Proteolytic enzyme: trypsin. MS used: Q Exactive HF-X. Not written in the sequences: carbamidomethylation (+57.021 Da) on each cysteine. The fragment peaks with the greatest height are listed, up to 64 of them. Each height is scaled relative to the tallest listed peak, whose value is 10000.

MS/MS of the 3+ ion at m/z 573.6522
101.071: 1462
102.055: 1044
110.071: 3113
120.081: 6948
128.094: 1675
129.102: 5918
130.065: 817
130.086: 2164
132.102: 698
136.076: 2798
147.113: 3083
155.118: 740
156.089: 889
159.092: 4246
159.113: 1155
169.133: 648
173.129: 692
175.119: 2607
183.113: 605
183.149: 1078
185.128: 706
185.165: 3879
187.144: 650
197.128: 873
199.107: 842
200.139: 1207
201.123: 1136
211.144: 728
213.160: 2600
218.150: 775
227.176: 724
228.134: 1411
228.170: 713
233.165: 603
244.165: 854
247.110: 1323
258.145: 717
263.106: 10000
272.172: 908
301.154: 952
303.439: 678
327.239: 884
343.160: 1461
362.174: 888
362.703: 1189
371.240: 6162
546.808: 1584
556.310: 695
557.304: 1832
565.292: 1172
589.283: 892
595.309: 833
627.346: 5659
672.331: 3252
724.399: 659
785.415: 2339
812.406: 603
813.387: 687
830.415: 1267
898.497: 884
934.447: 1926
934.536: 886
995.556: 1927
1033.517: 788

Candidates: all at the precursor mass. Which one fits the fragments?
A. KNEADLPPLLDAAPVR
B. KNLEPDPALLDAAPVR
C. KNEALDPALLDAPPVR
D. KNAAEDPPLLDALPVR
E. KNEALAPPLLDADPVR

Option E: KNEALAPPLLDADPVR.

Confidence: 0.99
Ion assignments:
- y1 +R, 175.119
- y3 +PV, 371.240
- y5 +AD, 557.304
- y6 +D, 672.331
- y7 +L, 785.415
- y8 +L, 898.497
- y9 +P, 995.556
- y10++ +P, 546.808
- b5, 556.310
- b6 +A, 627.346
- b7 +P, 724.399
- b7++, 362.703
- b9 +PL, 934.536
- immonium E, 102.055